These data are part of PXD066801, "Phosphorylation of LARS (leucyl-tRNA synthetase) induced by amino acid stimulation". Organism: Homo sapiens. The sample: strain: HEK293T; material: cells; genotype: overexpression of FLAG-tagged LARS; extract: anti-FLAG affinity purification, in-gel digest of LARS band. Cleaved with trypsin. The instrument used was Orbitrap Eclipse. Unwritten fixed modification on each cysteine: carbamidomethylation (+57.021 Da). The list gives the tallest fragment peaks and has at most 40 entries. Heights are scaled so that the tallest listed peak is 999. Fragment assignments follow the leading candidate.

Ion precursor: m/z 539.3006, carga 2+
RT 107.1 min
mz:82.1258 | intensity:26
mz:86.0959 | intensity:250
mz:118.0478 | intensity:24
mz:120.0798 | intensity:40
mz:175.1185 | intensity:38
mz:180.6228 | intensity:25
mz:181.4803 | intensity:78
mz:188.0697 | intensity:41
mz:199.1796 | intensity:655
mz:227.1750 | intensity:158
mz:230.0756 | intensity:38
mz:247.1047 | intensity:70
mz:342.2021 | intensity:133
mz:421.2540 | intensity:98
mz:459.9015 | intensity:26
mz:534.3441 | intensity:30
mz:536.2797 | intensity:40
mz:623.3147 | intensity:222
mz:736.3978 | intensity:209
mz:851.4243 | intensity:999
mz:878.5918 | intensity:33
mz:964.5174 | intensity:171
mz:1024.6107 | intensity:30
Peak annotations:
ion	m/z
y1 +R	175.12
y3 +VF	421.25
y4 +D	536.28
y5 +S	623.31
y6 +I	736.40
y7 +D	851.42
b2 +II	227.18
b3 +D	342.20
a2	199.18
imm(L/I)	86.10
imm(F)	120.08
Likeliest peptide: IIDISDVFR [99%]
Monoisotopic mass: 1076.5866 Da
Precursor mass error: +0.0 ppm
Intensity explained: 83%